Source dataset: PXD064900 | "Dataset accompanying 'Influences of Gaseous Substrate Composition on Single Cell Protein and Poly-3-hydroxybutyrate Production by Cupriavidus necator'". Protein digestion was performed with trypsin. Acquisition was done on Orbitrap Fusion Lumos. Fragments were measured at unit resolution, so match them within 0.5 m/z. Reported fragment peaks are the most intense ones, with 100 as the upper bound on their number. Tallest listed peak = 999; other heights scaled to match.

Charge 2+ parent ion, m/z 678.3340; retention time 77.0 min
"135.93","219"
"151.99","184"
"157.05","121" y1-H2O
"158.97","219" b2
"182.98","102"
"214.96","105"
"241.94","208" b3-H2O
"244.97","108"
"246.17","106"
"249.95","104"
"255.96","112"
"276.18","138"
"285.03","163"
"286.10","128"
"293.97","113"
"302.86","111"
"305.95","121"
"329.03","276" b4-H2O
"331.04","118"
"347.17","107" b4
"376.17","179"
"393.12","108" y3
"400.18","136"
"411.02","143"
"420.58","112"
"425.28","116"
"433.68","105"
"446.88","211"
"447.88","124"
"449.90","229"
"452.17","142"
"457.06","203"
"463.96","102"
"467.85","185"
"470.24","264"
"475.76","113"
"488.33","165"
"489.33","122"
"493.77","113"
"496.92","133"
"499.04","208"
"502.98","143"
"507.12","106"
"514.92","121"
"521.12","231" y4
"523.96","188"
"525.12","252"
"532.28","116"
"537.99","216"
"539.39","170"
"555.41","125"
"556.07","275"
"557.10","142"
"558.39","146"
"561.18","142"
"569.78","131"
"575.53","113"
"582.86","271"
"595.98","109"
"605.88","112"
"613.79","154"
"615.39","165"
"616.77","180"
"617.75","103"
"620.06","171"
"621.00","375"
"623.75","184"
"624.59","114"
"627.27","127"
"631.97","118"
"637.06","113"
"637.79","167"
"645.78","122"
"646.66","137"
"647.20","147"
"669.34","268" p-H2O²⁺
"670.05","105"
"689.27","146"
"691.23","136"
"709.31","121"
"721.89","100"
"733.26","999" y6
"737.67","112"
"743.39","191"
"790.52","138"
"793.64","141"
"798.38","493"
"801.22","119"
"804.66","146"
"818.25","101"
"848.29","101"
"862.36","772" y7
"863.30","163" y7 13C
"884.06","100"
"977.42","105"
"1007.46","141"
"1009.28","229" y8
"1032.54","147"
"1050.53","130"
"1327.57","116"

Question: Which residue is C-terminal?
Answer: Arginine, R.

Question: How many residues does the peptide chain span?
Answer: It contains 12 residues.

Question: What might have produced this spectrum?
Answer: GTTSFEIVQM[Oxidation]AR (99%)

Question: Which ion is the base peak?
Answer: The annotation at m/z 733.26 is y6, which stands for the last 6 residues (IVQMAR), charge 1+.